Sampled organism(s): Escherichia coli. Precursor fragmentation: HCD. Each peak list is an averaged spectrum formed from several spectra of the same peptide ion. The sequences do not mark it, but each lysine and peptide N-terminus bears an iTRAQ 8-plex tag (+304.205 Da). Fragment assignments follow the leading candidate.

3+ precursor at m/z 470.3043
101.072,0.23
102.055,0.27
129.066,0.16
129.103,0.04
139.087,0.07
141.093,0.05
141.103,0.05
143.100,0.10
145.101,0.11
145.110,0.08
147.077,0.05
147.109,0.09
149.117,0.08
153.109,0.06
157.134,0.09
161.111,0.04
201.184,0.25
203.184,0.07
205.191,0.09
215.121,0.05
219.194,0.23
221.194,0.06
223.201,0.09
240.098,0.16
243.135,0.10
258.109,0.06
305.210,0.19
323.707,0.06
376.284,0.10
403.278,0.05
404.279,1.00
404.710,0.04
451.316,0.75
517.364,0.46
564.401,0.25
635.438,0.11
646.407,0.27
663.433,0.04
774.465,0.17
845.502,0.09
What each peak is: [(101.072, "imm(Q)"), (102.055, "imm(E)"), (240.098, "internal EQ-H2O"), (243.135, "internal IE"), (258.109, "internal EQ"), (305.210, "tag ion"), (376.284, "a1"), (404.279, "b1"), (451.316, "y1"), (517.364, "b2"), (564.401, "y2"), (635.438, "y3"), (646.407, "b3"), (774.465, "b4"), (845.502, "b5")]
Putative peptide: VIEQAIK
How sure: near certain
Chemical formula: C50[13C]14H113N15[15N]2O17 | Calculated monoisotopic mass: 1407.8911 Da | Cleavages seen: 6 of 6 | Protein: Respiratory nitrate reductase 1 beta chain (narH, P11349) | Position in protein: 308-314 | Residues whose order the peaks leave open: none